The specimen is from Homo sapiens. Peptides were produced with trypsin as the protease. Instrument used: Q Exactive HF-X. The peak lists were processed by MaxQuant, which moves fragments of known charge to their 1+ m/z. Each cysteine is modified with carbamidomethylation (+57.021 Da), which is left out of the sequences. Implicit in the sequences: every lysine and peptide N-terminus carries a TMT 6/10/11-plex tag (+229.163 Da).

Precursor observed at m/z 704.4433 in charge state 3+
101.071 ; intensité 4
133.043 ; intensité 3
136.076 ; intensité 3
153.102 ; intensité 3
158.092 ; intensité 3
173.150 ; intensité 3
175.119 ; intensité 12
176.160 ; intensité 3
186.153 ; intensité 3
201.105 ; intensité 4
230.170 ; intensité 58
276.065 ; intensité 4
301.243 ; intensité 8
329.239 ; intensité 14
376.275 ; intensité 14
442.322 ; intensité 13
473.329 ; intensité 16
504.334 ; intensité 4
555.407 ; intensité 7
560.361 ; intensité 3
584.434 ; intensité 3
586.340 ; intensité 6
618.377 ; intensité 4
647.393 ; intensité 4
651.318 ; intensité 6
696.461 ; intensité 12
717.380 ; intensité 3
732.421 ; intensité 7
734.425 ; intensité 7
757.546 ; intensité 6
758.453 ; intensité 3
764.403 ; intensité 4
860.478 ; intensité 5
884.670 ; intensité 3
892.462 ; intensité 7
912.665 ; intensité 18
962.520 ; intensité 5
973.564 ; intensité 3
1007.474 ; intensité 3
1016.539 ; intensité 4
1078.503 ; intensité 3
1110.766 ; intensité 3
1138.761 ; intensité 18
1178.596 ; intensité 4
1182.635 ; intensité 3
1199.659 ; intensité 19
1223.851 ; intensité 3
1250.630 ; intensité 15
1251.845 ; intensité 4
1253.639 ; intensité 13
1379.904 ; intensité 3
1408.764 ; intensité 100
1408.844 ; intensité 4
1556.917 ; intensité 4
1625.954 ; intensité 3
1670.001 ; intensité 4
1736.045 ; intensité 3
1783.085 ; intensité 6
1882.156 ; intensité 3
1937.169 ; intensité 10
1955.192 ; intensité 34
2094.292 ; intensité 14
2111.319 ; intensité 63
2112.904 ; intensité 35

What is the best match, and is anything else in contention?
VLIKPEIQNNQK (confident, 99%)

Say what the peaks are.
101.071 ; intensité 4 [Imm-Q]
133.043 ; intensité 3 [?]
136.076 ; intensité 3 [?]
153.102 ; intensité 3 [?]
158.092 ; intensité 3 [?]
173.150 ; intensité 3 [?]
175.119 ; intensité 12 [?]
176.160 ; intensité 3 [?]
186.153 ; intensité 3 [?]
201.105 ; intensité 4 [?]
230.170 ; intensité 58 [cleaved tag]
276.065 ; intensité 4 [?]
301.243 ; intensité 8 [a(1)]
329.239 ; intensité 14 [b(1)]
376.275 ; intensité 14 [y(1)]
442.322 ; intensité 13 [b(2)]
473.329 ; intensité 16 [?]
504.334 ; intensité 4 [y(2)]
555.407 ; intensité 7 [b(3)]
560.361 ; intensité 3 [?]
584.434 ; intensité 3 [internal-LIK]
586.340 ; intensité 6 [?]
618.377 ; intensité 4 [y(3)]
647.393 ; intensité 4 [?]
651.318 ; intensité 6 [?]
696.461 ; intensité 12 [?]
717.380 ; intensité 3 [?]
732.421 ; intensité 7 [y(4)]
734.425 ; intensité 7 [?]
757.546 ; intensité 6 [?]
758.453 ; intensité 3 [?]
764.403 ; intensité 4 [?]
860.478 ; intensité 5 [y(5)]
884.670 ; intensité 3 [a(4)]
892.462 ; intensité 7 [?]
912.665 ; intensité 18 [b(4)]
962.520 ; intensité 5 [?]
973.564 ; intensité 3 [y(6)]
1007.474 ; intensité 3 [?]
1016.539 ; intensité 4 [?]
1078.503 ; intensité 3 [?]
1110.766 ; intensité 3 [a(6)]
1138.761 ; intensité 18 [b(6)]
1178.596 ; intensité 4 [?]
1182.635 ; intensité 3 [y(8)-NH3]
1199.659 ; intensité 19 [y(8)]
1223.851 ; intensité 3 [a(7)]
1250.630 ; intensité 15 [?]
1251.845 ; intensité 4 [b(7)]
1253.639 ; intensité 13 [?]
1379.904 ; intensité 3 [b(8)]
1408.764 ; intensité 100 [?]
1408.844 ; intensité 4 [?]
1556.917 ; intensité 4 [y(9)]
1625.954 ; intensité 3 [?]
1670.001 ; intensité 4 [y(10)]
1736.045 ; intensité 3 [b(11)]
1783.085 ; intensité 6 [y(11)]
1882.156 ; intensité 3 [?]
1937.169 ; intensité 10 [?]
1955.192 ; intensité 34 [?]
2094.292 ; intensité 14 [?]
2111.319 ; intensité 63 [precursor]
2112.904 ; intensité 35 [?]

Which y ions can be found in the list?
y1, y2, y3, y4, y5, y6, y8, y9, y10 and y11.

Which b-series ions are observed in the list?
b1, b2, b3, b4, b6, b7, b8 and b11.